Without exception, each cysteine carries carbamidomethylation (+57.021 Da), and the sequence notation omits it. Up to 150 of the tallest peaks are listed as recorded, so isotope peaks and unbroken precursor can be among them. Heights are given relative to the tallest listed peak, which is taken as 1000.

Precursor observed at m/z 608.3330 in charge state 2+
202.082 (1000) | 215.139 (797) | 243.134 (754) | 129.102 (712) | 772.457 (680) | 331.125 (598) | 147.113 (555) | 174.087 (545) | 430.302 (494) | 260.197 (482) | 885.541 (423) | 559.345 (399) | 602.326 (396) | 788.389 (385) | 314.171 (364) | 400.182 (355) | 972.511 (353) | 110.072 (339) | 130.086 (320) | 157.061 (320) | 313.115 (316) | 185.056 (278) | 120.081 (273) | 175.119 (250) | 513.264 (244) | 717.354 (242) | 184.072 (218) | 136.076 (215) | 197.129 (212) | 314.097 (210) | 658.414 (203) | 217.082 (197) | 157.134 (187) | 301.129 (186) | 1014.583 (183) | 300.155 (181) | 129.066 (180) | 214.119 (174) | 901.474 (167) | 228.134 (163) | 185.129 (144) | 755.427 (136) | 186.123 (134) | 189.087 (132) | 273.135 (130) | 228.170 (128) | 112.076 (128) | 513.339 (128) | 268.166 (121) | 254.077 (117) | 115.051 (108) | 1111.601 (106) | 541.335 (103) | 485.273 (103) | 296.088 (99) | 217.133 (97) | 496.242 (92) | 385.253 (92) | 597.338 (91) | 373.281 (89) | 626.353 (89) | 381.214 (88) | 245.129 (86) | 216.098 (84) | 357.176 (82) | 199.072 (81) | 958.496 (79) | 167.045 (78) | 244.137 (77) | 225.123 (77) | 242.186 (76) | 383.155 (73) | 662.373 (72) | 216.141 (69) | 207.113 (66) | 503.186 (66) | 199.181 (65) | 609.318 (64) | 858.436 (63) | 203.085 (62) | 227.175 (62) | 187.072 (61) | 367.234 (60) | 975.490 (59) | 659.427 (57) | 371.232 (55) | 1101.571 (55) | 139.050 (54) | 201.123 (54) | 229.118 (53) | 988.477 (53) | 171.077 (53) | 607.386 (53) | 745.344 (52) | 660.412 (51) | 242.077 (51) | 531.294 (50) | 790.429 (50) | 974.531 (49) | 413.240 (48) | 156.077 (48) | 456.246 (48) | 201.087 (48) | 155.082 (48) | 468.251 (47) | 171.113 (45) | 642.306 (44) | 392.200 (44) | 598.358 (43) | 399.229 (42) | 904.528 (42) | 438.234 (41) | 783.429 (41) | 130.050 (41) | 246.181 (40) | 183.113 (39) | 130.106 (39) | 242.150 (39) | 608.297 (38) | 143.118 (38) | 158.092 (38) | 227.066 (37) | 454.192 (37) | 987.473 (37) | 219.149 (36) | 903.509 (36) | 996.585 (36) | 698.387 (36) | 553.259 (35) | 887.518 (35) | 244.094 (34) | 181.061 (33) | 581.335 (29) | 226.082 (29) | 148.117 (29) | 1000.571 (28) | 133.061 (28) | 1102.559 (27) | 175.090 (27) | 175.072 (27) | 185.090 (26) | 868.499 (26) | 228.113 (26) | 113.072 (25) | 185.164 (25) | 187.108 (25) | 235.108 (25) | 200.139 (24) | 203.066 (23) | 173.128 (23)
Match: NSEINVEGIIK
Estimated probability: 0.99
Modifications: none; Molecular formula: C52H90N14O19; Backbone bonds with an ion: 9 of 10; Measured neutral mass: 1214.651 Da; Residues whose order the peaks leave open: N1-S2
Fragment assignments: 147.113 y1 +K; 260.197 y2 +I; 373.281 y3 +I; 430.302 y4 +G; 559.345 y5 +E; 658.414 y6 +V; 772.457 y7 +N; 885.541 y8 +I; 1014.583 y9 +E; 202.082 b2 +NS; 331.125 b3 +E; 129.102 y1-H2O; 130.086 y1-NH3; 242.186 y2-H2O; 541.335 y5-H2O; 755.427 y7-NH3; 184.072 b2-H2O; 185.056 b2-NH3; 313.115 b3-H2O; 314.097 b3-NH3; 174.087 a2; 300.155 internal EGI; 357.176 internal EIN; 400.182 internal NVEG; 413.240 internal EGII; 456.246 internal EINV; 130.106 y1-H2O isotope; 148.117 y1 isotope; 175.090 a2 isotope; 203.085 b2 isotope

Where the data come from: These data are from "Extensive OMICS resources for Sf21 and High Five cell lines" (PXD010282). Species listed for the study: Spodoptera frugiperda and Trichoplusia ni. Recorded for this sample: strain: Sf21; material: cells; extract: tryptic peptides, high pH reversed-phase prefractionated; method: MaxQuant Andromeda peak list, HCD FTMS. Enzyme: trypsin. The peak lists were processed by MaxQuant, which moves fragments of known charge to their 1+ m/z.